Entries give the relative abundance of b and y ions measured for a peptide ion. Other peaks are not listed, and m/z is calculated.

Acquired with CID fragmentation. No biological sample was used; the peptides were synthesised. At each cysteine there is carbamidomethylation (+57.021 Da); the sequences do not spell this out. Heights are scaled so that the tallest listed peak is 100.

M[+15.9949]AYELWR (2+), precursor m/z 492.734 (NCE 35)
175.119 / 36 y1, 219.080 / 30 b2, 302.166 / 3 y4++, 361.198 / 41 y2,
382.143 / 29 b3, 383.698 / 6 y5++, 419.216 / 10 y6++, 474.282 / 87 y3,
511.186 / 20 b4, 603.325 / 63 y4, 624.270 / 22 b5, 766.388 / 100 y5,
810.349 / 17 b6, 837.425 / 17 y6

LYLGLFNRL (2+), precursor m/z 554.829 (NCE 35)
277.155 / 67 b2, 288.203 / 4 y2, 331.703 / 2 y5++, 390.239 / 23 b3,
402.246 / 25 y3, 416.756 / 29 y7++, 447.260 / 20 b4, 489.282 / 43 b8++,
498.287 / 16 y8++, 549.314 / 58 y4, 560.344 / 3 b5, 662.398 / 19 y5,
707.413 / 12 b6, 719.420 / 92 y6, 821.456 / 2 b7, 832.504 / 100 y7,
977.557 / 2 b8, 995.567 / 3 y8

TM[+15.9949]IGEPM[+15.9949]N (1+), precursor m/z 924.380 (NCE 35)
280.096 / 2 y2, 362.174 / 2 b3, 377.149 / 100 y3, 506.192 / 2 y4,
548.238 / 16 b5, 563.213 / 6 y5, 645.291 / 1 b6, 676.297 / 26 y6,
792.327 / 17 b7

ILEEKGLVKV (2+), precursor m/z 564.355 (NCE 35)
227.175 / 26 b2, 246.181 / 21 y2, 322.229 / 2 y6++, 345.250 / 8 y3,
356.218 / 8 b3, 386.750 / 3 y7++, 441.768 / 3 b8++, 451.271 / 18 y8++,
458.334 / 8 y4, 485.261 / 20 b4, 505.816 / 100 b9++, 507.813 / 58 y9++,
515.355 / 77 y5, 613.356 / 7 b5, 643.450 / 16 y6, 670.377 / 3 b6,
772.493 / 21 y7, 783.461 / 14 b7, 882.529 / 72 b8, 901.535 / 57 y8,
1010.624 / 3 b9, 1014.619 / 4 y9

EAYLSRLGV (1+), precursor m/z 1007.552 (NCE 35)
364.150 / 6 b3, 444.293 / 3 y4, 477.234 / 3 b4, 531.325 / 4 y5,
564.266 / 2 b5, 644.409 / 5 y6, 720.367 / 39 b6, 807.472 / 7 y7,
833.452 / 9 b7, 878.509 / 100 y8, 890.473 / 26 b8

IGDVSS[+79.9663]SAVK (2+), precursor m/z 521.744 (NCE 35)
171.113 / 19 b2, 246.181 / 18 y2, 286.140 / 50 b3, 317.218 / 7 y3,
379.178 / 4 y7++, 385.208 / 59 b4, 404.250 / 18 y4, 436.692 / 13 y8++,
465.202 / 6 y9++, 472.240 / 75 b5, 571.249 / 17 y5, 639.239 / 4 b6,
658.281 / 100 y6, 757.349 / 32 y7, 797.308 / 2 b8, 872.376 / 63 y8,
896.376 / 15 b9, 929.398 / 63 y9

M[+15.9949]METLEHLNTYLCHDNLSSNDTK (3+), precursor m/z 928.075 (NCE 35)
408.126 / 3 b3, 509.173 / 6 b4, 558.247 / 6 b9++, 564.262 / 6 y5,
565.757 / 9 y10++, 608.770 / 3 b10++, 622.258 / 6 b5, 645.773 / 12 y11++,
651.294 / 15 y6, 690.302 / 3 b11++, 702.315 / 9 y12++, 746.844 / 6 b12++,
751.300 / 6 b6, 764.378 / 9 y7, 783.846 / 9 y13++, 826.859 / 6 b13++,
834.370 / 9 y14++, 878.421 / 24 y8, 888.359 / 12 b7, 891.392 / 24 y15++,
895.389 / 35 b14++, 947.934 / 9 y16++, 952.902 / 18 b15++, 993.448 / 21 y9,
1001.443 / 9 b8, 1009.924 / 6 b16++, 1016.463 / 53 y17++, 1066.466 / 18 b17++,
1080.984 / 32 y18++, 1109.982 / 3 b18++, 1115.486 / 9 b9, 1130.507 / 18 y10,
1137.526 / 21 y19++, 1153.498 / 3 b19++, 1188.050 / 29 y20++, 1210.519 / 6 b20++,
1216.534 / 6 b10, 1252.572 / 41 y21++, 1268.033 / 100 b21++, 1290.538 / 12 y11,
1318.092 / 3 y22++, 1318.557 / 9 b22++, 1379.597 / 6 b11, 1403.622 / 6 y12,
1492.681 / 6 b12, 1652.712 / 3 b13

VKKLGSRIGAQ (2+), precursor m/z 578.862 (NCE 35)
228.171 / 18 b2, 275.135 / 2 y3, 356.266 / 8 b3, 385.256 / 2 b7++,
388.219 / 3 y4, 441.798 / 5 b8++, 465.280 / 100 y9++, 469.350 / 24 b4,
470.309 / 9 b9++, 505.827 / 25 b10++, 526.371 / 5 b5, 529.327 / 21 y10++,
544.320 / 4 y5, 613.403 / 2 b6, 631.352 / 10 y6, 688.374 / 77 y7,
769.504 / 8 b7, 801.458 / 77 y8, 882.588 / 9 b8, 929.553 / 50 y9,
939.610 / 2 b9, 1010.647 / 11 b10

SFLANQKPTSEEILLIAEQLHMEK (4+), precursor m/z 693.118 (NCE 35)
235.108 / 12 b2, 348.192 / 12 b3, 661.330 / 12 b6, 746.400 / 6 y19+++,
785.397 / 100 y6, 991.019 / 31 y17++

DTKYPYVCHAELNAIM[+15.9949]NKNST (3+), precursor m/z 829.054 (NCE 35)
345.177 / 4 b3, 449.235 / 2 y4, 508.240 / 24 b4, 563.278 / 4 y5,
582.761 / 3 b9++, 618.279 / 6 b10++, 625.806 / 2 y11++, 682.801 / 10 b11++,
710.314 / 13 y6, 729.854 / 3 y13++, 739.343 / 14 b12++, 768.356 / 5 b6,
796.364 / 7 b13++, 809.869 / 7 y14++, 831.883 / 2 b14++, 859.403 / 4 y15++,
867.425 / 3 b7, 888.425 / 16 b15++, 894.435 / 5 y8, 940.935 / 3 y16++,
961.942 / 11 b16++, 989.461 / 100 y17++, 1008.478 / 8 y9, 1018.964 / 6 b17++,
1027.455 / 4 b8, 1070.993 / 51 y18++, 1083.011 / 12 b18++, 1121.562 / 4 y10,
1135.041 / 2 y19++, 1140.033 / 4 b19++, 1183.549 / 2 b20++, 1250.604 / 4 y11,
1321.642 / 2 y12

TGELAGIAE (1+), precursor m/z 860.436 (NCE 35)
401.203 / 2 b4, 460.240 / 5 y5, 472.240 / 8 b5, 529.262 / 7 b6,
573.324 / 4 y6, 642.346 / 100 b7, 702.367 / 2 y7, 713.383 / 48 b8,
759.388 / 2 y8